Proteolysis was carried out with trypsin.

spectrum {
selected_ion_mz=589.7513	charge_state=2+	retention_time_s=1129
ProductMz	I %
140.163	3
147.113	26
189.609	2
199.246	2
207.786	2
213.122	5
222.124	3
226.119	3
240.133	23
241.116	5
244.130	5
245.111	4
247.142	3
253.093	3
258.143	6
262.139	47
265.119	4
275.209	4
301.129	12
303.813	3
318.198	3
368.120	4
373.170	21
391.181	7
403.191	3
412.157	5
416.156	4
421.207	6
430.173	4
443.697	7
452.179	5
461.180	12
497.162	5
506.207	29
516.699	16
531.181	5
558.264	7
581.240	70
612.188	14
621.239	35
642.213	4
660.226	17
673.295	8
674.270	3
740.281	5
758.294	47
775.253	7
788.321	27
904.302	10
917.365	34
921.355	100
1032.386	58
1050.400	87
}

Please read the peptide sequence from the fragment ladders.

The precursor sits at m/z 589.7513 with charge 2+, so the neutral mass is 1177.488 Da.

y series, read from the C-terminus, beginning at water plus a proton (19.018):
y1 147.113: +128.095 = K
y2 262.139: +115.026 = D
y3 391.181: +129.042 = E
y4 506.207: +115.026 = D
y5 621.239: +115.032 = D
y6 758.294: +137.055 = H
y7 921.355: +163.061 = Y
y8 1050.400: +129.045 = E
The gap from the last y ion to the whole peptide (MH+) is 128.10, which corresponds to K

Starting from a proton (1.007), the b series reads from the N-terminus:
b2 258.143: +257.136 = a gap (could be A + W, or E + K, or R + T, in either order)
b3 421.207: +163.064 = Y
b4 558.264: +137.057 = H
b5 673.295: +115.031 = D
b6 788.321: +115.026 = D
b7 917.365: +129.044 = E
b8 1032.386: +115.021 = D
Whole peptide (MH+, less water) minus the last b ion: 128.10 = K

With a calculated mass of 1177.489 Da, KEYHDDEDK is the matched peptide.

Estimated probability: 0.99
Marked peaks:
147.11: y(1)
240.13: b(2)-H2O
241.12: b(2)-NH3
244.13: y(2)-H2O
245.11: y(2)-NH3
253.09: internal HD
258.14: b(2)
262.14: y(2)
301.13: internal YH
368.12: internal HDD
373.17: y(3)-H2O
391.18: y(3)
403.19: b(3)-H2O
416.16: internal YHD
421.21: b(3)
430.17: internal EYH
452.18: y(7)-H2O 2+
461.18: y(7) 2+
497.16: internal HDDE
506.21: y(4)
516.70: b(8) 2+
531.18: internal YHDD
558.26: b(4)
581.24: p-NH3 2+
621.24: y(5)
673.30: b(5)
740.28: y(6)-H2O
758.29: y(6)
788.32: b(6)
917.37: b(7)
921.36: y(7)
1032.39: b(8)
1050.40: y(8)